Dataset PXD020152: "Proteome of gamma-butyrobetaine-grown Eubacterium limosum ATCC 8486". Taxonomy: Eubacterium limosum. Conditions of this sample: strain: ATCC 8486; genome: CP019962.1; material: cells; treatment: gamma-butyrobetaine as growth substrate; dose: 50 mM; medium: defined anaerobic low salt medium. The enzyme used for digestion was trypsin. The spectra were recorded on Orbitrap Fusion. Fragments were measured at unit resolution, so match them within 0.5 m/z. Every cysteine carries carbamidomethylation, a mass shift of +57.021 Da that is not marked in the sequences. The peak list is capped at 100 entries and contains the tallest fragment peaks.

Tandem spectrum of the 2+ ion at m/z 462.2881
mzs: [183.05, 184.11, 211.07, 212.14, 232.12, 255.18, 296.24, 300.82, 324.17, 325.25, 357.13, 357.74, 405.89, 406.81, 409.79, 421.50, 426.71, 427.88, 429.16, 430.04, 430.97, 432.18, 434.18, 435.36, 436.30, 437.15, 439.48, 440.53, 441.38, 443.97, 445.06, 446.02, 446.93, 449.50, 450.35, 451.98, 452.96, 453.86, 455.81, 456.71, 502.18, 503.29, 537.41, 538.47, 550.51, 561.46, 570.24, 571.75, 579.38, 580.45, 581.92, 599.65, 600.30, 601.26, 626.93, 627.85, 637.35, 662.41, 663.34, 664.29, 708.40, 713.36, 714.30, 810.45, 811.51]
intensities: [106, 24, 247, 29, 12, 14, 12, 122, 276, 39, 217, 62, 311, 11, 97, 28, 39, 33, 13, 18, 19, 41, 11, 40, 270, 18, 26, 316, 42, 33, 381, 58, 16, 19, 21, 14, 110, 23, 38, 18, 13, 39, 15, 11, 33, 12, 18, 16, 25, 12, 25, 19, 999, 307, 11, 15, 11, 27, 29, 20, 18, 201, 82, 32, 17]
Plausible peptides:
1. LPLPASIGR (99%)
Mods: none
Elemental formula: C42H74N12O11
Precursor mass error: +1.8 ppm
Explained intensity: 58%
Cleavages seen: 6 of 8
Stretches of unproven order: I7-R9
Peak identities: 432.18 y4; 503.29 y5 +A; 600.30 y6 +P; 300.82 y6 2+; 713.36 y7 +L; 357.13 y7 2+; 810.45 y8 +P; 405.89 y8 2+; 211.07 b2 +LP; 324.17 b3 +L; 579.38 b6 +PAS; 183.05 a2; 580.45 b6 iso1; 601.26 y6 iso1; 714.30 y7 iso1; 811.51 y8 iso1